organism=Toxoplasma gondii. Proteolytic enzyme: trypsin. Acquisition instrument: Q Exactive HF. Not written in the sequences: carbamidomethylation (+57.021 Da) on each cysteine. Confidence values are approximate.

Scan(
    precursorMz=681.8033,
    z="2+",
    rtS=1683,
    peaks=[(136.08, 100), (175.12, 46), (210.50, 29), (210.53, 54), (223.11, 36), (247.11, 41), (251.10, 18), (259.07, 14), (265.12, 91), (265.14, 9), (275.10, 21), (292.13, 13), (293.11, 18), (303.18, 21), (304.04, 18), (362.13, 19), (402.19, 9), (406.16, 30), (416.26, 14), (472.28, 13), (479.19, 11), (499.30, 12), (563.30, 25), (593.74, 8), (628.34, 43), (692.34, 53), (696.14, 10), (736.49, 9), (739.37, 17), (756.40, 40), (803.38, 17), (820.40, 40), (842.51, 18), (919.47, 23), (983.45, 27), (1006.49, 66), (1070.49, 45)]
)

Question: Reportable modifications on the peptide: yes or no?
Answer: Yes. To report: oxidation on M7.

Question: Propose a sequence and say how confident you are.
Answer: EYSYQEM(ox)LQR
Estimated probability: 99%

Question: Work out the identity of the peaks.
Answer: imm(Y) at 136.08; y1 at 175.12; int(YS-CO) at 223.11; int(YS) at 251.10; a2 at 265.12; b2-H2O at 275.10; int(YQ) at 292.13; b2 at 293.11; y2 at 303.18; b3-H2O at 362.13; y6-NH3++ at 402.19; y3 at 416.26; y4-CH4SO at 499.30; y4 at 563.30; y5-CH4SO at 628.34; y5 at 692.34; y6-CH4SO at 756.40; y6-NH3 at 803.38; y6 at 820.40; y7-CH4SO at 919.47; y8-CH4SO at 1006.49; y8 at 1070.49

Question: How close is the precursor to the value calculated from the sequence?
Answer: Error -0.1 ppm vs. calculated m/z 681.8034.

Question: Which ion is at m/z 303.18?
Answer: m/z 303.18 represents y2, namely the last 2 residues (QR), charge 1+.

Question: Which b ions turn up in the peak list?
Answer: b2.